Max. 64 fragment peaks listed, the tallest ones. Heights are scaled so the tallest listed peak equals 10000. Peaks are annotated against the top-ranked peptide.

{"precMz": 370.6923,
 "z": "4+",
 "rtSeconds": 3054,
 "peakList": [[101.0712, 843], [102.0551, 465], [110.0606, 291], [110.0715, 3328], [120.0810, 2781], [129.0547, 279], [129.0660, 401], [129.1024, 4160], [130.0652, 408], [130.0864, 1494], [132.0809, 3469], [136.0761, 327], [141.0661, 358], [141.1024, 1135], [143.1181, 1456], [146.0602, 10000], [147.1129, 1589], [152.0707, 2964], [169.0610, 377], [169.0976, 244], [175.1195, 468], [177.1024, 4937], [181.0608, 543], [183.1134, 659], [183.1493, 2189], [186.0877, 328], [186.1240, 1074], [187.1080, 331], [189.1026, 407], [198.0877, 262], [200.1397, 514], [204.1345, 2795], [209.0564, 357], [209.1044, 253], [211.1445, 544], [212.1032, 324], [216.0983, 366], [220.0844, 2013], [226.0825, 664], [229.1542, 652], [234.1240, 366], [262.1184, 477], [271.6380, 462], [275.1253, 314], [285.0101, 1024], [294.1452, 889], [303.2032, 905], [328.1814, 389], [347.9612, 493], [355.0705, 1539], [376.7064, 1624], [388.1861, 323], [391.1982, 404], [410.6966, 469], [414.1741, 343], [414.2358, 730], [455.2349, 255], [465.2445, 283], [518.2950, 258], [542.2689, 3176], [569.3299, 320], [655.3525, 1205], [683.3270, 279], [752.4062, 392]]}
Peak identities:
m/z 147.1129: y1
m/z 204.1345: y2
m/z 303.2032: y3
m/z 518.2950: y5
m/z 262.1184: b2
m/z 683.3270: b6
m/z 410.6966: b7++
m/z 129.1024: y1-H2O
m/z 130.0864: y1-NH3
m/z 186.1240: y2-H2O
m/z 187.1080: y2-NH3
m/z 414.2358: y4-NH3
m/z 177.1024: a1
m/z 234.1240: a2
m/z 101.0712: immonium Q
m/z 110.0715: immonium H
m/z 120.0810: immonium F
Assignment: [Carbamidomethyl]-FGQGVHHAASQVGK (moderate)
Precursor neutral mass: 1478.740 Da

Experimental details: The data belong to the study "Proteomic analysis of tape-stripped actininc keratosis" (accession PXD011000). In terms of species, the sample is from Homo sapiens. Enzyme used for proteolysis: trypsin. MS/MS on Q Exactive, fragmentation by HCD.